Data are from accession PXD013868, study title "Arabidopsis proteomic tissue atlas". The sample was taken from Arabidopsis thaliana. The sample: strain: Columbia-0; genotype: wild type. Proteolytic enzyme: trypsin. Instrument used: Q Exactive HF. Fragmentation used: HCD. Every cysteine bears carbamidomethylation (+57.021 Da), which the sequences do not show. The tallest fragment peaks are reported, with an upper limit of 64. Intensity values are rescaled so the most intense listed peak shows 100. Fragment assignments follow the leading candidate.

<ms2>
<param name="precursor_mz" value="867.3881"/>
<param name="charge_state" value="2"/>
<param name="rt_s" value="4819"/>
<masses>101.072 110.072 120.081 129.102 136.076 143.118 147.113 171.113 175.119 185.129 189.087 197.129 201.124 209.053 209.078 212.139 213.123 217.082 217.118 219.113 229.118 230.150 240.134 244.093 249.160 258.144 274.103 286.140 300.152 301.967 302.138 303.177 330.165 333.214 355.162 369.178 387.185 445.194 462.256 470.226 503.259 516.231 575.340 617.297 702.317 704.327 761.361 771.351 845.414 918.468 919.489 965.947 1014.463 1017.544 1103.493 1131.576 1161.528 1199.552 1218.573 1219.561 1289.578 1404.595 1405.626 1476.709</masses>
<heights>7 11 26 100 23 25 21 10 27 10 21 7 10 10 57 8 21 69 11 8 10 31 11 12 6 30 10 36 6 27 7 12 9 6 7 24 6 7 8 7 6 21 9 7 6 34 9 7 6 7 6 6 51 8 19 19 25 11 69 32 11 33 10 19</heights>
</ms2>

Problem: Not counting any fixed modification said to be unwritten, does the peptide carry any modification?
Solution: Yes, namely deamidation on N4.

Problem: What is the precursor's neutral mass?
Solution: 1732.762 Da = 2 × (m/z − 1.00728).

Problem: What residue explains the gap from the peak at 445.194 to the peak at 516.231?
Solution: For a gap of 71.037, the match is alanine (A), with residue mass 71.037.

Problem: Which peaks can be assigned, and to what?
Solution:
mz,ion
175.119,y1 +R
303.177,y2 +Q
503.259,y4 +AE
617.297,y5 +N
704.327,y6 +S
1014.463,y8 +FY
1161.528,y9 +F
1218.573,y10 +G
1289.578,y11 +A
1404.595,y12 +N(+0.98)
217.082,b2 +SE
330.165,b3 +I
445.194,b4 +N(+0.98)
516.231,b5 +A
702.317,b7-H2O
189.087,a2
244.093,internal-N(+0.98)AG
300.152,internal-IN(+0.98)A
101.072,immonium Q
120.081,immonium F
136.076,immonium Y

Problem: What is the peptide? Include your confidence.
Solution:
1) SEIN(+0.98)AGFFYSNAEQR, probability 0.99

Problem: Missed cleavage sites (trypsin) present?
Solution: No, none.

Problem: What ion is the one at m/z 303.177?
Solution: mz=303.177; ion=y2; description=the last 2 residues (QR), charge 1+